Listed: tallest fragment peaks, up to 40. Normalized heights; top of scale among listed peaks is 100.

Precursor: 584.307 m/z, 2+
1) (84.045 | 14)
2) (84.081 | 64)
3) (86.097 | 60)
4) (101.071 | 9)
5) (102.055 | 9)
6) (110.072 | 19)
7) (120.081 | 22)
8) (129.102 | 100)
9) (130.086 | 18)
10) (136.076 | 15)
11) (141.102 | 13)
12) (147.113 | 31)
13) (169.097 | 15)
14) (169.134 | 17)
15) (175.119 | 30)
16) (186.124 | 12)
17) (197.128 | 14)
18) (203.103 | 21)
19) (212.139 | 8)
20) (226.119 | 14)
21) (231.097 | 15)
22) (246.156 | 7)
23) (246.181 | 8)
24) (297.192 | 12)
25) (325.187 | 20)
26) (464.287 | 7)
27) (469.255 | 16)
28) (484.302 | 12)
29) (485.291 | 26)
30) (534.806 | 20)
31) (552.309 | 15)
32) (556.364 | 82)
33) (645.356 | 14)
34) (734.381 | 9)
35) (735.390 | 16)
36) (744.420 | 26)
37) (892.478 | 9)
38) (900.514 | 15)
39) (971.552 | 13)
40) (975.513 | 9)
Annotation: y1-H2O = 129.102, imm. K-NH3 = 84.081, imm. L/I = 86.097, y1 = 147.113, imm. F = 120.081, y1-NH3 = 130.086, p-CH4SO(2+) = 552.309, imm. E-H2O = 84.045, imm. E = 102.055, y9-CH4SO = 975.513, y8 = 892.478, y2 = 246.181, b2-CH4SO = 212.139, y4 = 464.287
Peptide candidates: {"KM(ox)EAIDFAVK": "90%"}
Mods: oxidation on M2
Formula: C52H86N12O16S
Share of listed intensity explained: 44%
Cleavages seen: 4 of 9
Order taken from the database: K1-M2, E3-D6, F7-A8
Probable co-eluting peptide: VPAGVVAEVQAK [z=2] - b2 = 197.128, b4 = 325.187, y6 = 645.356, y7 = 744.420, y9 = 900.514, y10 = 971.552

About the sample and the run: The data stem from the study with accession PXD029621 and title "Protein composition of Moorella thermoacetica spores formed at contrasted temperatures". The biological material was derived from Moorella thermoacetica ATCC 39073. Recorded for this sample: strain: ATCC 39073; material: spores; treatment: sporulation at 55 °C; medium: meat liver agar; extract: total spore protein extract. The protein sample was treated with trypsin for digestion. Note that the data were acquired on Exactive Plus with HCD fragmentation.